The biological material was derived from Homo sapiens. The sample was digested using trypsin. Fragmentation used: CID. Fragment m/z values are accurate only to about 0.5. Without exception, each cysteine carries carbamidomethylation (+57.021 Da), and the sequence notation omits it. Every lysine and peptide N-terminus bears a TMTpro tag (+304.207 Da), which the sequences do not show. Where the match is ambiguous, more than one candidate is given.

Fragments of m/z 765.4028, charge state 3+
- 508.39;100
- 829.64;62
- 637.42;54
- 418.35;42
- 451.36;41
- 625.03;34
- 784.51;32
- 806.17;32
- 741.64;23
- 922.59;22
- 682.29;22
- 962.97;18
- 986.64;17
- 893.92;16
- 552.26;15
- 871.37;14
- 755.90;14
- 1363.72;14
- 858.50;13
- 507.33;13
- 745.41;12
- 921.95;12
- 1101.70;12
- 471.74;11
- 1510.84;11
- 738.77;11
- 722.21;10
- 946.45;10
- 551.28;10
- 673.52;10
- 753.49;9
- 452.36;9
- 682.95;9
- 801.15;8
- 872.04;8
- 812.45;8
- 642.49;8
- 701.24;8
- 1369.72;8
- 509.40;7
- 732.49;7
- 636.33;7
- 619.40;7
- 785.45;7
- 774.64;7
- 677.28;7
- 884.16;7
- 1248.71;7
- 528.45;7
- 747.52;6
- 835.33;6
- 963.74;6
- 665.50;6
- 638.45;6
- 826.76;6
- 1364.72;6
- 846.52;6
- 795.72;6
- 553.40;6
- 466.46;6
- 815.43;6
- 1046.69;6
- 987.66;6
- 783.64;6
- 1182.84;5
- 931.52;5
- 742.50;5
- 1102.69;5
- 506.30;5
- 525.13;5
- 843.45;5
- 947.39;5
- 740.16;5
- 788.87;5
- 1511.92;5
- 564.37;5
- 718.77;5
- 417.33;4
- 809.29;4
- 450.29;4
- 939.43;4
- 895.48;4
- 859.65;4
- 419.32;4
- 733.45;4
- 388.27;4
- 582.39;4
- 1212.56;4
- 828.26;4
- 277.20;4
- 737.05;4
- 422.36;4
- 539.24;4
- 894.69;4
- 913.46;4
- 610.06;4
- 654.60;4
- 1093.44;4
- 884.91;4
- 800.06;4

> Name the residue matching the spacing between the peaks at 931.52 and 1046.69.
The residue mass of aspartate (D) is 115.03, which matches the gap of 115.17.

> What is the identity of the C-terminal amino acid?
It is lysine (K).

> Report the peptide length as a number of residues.
Peptide length = 14 residues.

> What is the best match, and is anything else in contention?
LPDDLQDFDFFEGK (high, 99%)

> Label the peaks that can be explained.
| m/z | ion |
|---|---|
| 451.36 | y1 |
| 508.39 | y2 |
| 637.42 | y3 |
| 784.51 | y4 |
| 931.52 | y5 |
| 1046.69 | y6 |
| 418.35 | b1 |
| 745.41 | b4 |
| 858.50 | b5 |
| 986.64 | b6 |
| 1101.70 | b7 |
| 551.28 | b7++ |
| 1248.71 | b8 |
| 625.03 | b8++ |
| 1363.72 | b9 |
| 682.29 | b9++ |
| 1510.84 | b10 |
| 755.90 | b10++ |
| 829.64 | b11++ |
| 893.92 | b12++ |
| 922.59 | b13++ |
| 619.40 | y3-H2O |
| 673.52 | b9-H2O++ |
| 419.32 | b1 isotope |
| 452.36 | y1 isotope |
| 509.40 | y2 isotope |
| 638.45 | y3 isotope |
| 785.45 | y4 isotope |
| 859.65 | b5 isotope |
| 987.66 | b6 isotope |
| 1102.69 | b7 isotope |
| 1364.72 | b9 isotope |
| 1511.92 | b10 isotope |

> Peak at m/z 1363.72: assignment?
You are looking at b9 at m/z 1363.72, which corresponds to the first 9 residues (LPDDLQDFD), charge 1+.

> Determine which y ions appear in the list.
y1, y2, y3, y4, y5 and y6.

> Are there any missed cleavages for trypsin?
Missed cleavages: none.